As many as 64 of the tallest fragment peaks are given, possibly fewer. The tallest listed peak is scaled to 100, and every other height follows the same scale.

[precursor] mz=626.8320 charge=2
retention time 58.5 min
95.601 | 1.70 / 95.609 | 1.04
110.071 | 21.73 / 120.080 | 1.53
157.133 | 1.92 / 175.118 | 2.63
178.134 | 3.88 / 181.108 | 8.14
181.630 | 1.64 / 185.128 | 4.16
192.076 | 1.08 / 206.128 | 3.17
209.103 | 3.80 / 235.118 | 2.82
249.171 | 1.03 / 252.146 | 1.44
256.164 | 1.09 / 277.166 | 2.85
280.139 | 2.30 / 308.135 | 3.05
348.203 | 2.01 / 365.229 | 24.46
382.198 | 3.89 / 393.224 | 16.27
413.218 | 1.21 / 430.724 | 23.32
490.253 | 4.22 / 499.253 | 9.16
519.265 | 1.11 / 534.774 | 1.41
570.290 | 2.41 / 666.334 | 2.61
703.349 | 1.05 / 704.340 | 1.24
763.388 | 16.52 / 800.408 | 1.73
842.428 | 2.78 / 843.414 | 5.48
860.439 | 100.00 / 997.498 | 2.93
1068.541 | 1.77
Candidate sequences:
1) LAAHPPFASWR (near certain, 99%)
Modifications: none
Calculated mass: 1251.6513 Da
Protein's organism: Escherichia coli
Measured neutral mass: 1251.649 Da
Interpreted peaks: immonium H = 110.071 | immonium F = 120.080 | a2+ = 157.133 | y1+ = 175.118 | int AH-CO = 181.108 | b2+ = 185.128 | int AH = 209.103 | int HP = 235.118 | b3+ = 256.164 | int AAH = 280.139 | a4+ = 365.229 | y6++ = 382.198 | b4+ = 393.224 | int PPFA = 413.218 | y7++ = 430.724 | y8++ = 499.253 | y4+ = 519.265 | y9++ = 534.774 | y10++ = 570.290 | y5+ = 666.334 | y6+ = 763.388 | y7-H2O+ = 842.428 | y7-NH3+ = 843.414 | y7+ = 860.439 | y8+ = 997.498 | y9+ = 1068.541

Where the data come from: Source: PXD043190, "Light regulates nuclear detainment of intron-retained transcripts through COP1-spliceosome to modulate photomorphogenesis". The sample comes from Arabidopsis thaliana. Sample details: genotype: DCS3 overexpression (HA tag); treatment: immunoprecipitation bait DCS3 (HA tag). Proteins were digested with trypsin. Acquisition: HCD on Orbitrap Fusion.